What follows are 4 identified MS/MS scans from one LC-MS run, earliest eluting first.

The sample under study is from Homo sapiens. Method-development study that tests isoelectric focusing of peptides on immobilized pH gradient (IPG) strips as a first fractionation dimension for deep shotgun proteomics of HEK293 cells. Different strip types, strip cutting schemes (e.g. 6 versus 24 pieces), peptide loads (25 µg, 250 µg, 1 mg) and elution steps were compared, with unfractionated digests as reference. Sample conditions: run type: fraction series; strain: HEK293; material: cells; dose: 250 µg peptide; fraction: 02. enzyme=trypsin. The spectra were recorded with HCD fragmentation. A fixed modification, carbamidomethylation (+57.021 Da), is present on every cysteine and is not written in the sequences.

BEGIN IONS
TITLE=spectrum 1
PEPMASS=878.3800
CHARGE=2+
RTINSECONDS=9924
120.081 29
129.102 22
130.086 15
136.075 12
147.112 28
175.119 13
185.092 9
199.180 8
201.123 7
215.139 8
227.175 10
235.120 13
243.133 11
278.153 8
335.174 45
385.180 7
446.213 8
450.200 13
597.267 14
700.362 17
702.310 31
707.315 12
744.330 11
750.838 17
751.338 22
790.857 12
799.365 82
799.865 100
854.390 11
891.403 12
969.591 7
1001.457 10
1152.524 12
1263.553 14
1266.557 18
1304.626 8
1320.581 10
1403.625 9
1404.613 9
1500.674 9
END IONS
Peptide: [Carbamyl]-DPPHNNFFFFDGMK - 99%
Protein match: SUMO-activating enzyme subunit 1 (SAE1, Q9UBE0)
Organism: Homo sapiens
Assigned peaks: {"y13^2 isotope": 799.865, "y13^2": 799.365, "y3": 335.174, "y11^2": 702.310, "immonium F": 120.081, "y1": 147.112, "y12^2 isotope": 751.338, "y1-H2O": 129.102, "y10": 1266.557, "y12^2": 750.838, "y1-NH3": 130.086, "y5": 597.267, "int(PH)": 235.120, "y4": 450.200, "y13-NH3^2": 790.857, "y9": 1152.524, "y7": 891.403, "y6": 744.330, "y12": 1500.674, "y11": 1403.625, "int(PPHN)": 446.213, "y2": 278.153}

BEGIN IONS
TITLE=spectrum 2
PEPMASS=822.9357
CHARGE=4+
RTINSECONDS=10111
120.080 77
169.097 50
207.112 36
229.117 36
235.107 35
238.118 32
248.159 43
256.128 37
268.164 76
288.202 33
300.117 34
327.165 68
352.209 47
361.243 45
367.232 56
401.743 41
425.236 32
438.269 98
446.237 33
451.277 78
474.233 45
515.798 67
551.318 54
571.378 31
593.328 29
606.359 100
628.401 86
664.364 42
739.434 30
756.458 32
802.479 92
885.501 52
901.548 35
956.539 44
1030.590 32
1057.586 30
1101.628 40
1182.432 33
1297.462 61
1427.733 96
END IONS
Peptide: PAVVAPAPVVEAVSTPSAAFPSDATAEQGPILTK - 99%
Protein match: Interleukin enhancer-binding factor 3 (ILF3, Q12906)
Organism: Homo sapiens
Assigned peaks: {"b7": 606.359, "b5": 438.269, "y14": 1427.733, "b9": 802.479, "y6": 628.401, "immonium F": 120.080, "b3": 268.164, "int(PSAA)": 327.165, "b4": 367.232, "y8": 885.501, "b2": 169.097, "y3": 361.243, "int(PSAAF)": 474.233, "y9": 956.539, "y2": 248.159, "b12": 1101.628, "int(PSA)": 256.128, "int(VE)": 229.117, "b10": 901.548, "int(PSD)": 300.117, "int(PSA-H2O)": 238.118, "int(PVVE)": 425.236, "b11": 1030.590, "y7": 756.458, "y5": 571.378, "y10": 1057.586, "y7-NH3": 739.434, "int(PAPVVE)": 593.328}

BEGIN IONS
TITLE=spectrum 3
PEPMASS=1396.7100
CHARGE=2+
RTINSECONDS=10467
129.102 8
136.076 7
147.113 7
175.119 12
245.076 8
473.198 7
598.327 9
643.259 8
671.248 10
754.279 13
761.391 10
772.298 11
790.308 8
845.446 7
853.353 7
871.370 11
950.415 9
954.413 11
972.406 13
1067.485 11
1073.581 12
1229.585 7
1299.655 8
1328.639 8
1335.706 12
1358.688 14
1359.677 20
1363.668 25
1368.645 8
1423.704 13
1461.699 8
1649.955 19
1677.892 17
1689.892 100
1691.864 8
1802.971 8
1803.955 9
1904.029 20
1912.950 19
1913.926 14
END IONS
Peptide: EVDEDTTVTIPSAVYVAQLYHQVSK - 90%
Protein match: Kinetochore protein Spc24 (SPC24, Q8NBT2)
Organism: Homo sapiens
Assigned peaks: {"y15": 1689.892, "y17": 1904.029, "b9-H2O": 972.406, "y9": 1073.581, "y11": 1335.706, "b8-H2O": 871.370, "b7-H2O": 772.298, "y6": 761.391, "b6-H2O": 671.248, "y5": 598.327, "y1-H2O": 129.102, "y16": 1802.971, "int(DE)": 245.076, "b7": 790.308, "immonium Y": 136.076, "y1": 147.113, "y15^2": 845.446}

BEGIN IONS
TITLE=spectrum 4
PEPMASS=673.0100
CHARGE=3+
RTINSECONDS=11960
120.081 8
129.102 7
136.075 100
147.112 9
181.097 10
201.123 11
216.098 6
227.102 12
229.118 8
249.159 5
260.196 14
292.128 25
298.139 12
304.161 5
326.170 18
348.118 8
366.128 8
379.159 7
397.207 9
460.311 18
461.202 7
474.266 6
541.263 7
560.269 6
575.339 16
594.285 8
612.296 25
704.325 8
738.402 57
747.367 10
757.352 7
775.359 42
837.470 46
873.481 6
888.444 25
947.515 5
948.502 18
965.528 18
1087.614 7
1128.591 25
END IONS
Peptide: APEVSQYIYQVYDSILK picked at isotope +1 - 90%
Protein match: AP-2 complex subunit beta (AP2B1, P63010)
Organism: Homo sapiens
Assigned peaks: {"immonium Y": 136.075, "y6": 738.402, "y7": 837.470, "b7": 775.359, "b6": 612.296, "b8": 888.444, "y9": 1128.591, "int(QY)": 292.128, "y4": 460.311, "y8-NH3": 948.502, "int(PEV)": 326.170, "y8": 965.528, "y5": 575.339, "y2": 260.196, "b3": 298.139, "int(PE)": 227.102, "int(SI)": 201.123, "a7": 747.367, "b4": 397.207, "y1": 147.112, "int(PEVSQY)": 704.325, "int(EV)": 229.118, "int(YDS)": 366.128, "int(YDS-H2O)": 348.118, "b6-H2O": 594.285, "int(PEVSQ)": 541.263, "int(SQY)": 379.159, "b7-H2O": 757.352, "y1-H2O": 129.102, "y8-H2O^2": 474.266, "int(SQ)": 216.098, "y8-H2O": 947.515}